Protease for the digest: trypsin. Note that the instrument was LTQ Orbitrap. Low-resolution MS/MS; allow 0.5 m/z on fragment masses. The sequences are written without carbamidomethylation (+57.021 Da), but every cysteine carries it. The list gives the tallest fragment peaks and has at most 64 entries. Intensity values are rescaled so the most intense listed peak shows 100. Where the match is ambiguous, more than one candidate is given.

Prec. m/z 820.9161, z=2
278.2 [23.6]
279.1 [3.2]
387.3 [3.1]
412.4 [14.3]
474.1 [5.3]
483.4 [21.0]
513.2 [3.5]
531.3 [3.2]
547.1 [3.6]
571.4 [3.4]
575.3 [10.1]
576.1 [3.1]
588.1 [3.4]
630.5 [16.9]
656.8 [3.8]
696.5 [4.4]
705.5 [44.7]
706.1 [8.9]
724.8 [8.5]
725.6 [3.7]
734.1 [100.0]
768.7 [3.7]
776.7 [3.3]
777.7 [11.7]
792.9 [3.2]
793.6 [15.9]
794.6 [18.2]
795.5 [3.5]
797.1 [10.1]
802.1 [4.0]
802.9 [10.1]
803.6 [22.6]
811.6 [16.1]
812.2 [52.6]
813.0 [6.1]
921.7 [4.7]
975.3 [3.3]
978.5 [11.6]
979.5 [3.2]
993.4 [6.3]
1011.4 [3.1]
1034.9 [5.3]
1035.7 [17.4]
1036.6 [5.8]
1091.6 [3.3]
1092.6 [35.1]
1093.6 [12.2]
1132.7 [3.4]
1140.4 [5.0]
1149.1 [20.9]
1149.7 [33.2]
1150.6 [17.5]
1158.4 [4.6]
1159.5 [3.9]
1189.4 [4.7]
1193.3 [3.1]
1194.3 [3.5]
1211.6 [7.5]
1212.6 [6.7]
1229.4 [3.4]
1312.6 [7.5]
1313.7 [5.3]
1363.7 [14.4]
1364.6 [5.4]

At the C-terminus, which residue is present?
R = arginine.

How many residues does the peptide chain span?
16 residues long.

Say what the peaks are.
278.2 (y2+) | 412.4 (y3+) | 483.4 (y4+) | 630.5 (y5+) | 793.6 (y6+) | 921.7 (y7+) | 978.5 (y8+) | 1035.7 (y9+) | 1092.6 (y10+) | 1149.7 (y11+) | 575.3 (y11++) | 705.5 (y13++) | 734.1 (y14++) | 777.7 (y15++) | 1011.4 (b11+) | 1363.7 (b14+) | 1132.7 (y11-NH3+) | 531.3 (b6-H2O+) | 993.4 (b11-H2O+) | 1211.6 (b13-H2O+) | 812.2 (precursor-H2O++) | 979.5 (y8+ iso1) | 1036.6 (y9+ iso1) | 1093.6 (y10+ iso1) | 1150.6 (y11+ iso1) | 1364.6 (b14+ iso1)

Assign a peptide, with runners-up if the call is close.
- SSGPYGGGGQYFAK(+6)PR(+6) (very strong)

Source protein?
Heterogeneous nuclear ribonucleoprotein A1 (Hnrnpa1, P49312), residues 285 to 300.

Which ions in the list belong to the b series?
b11 and b14.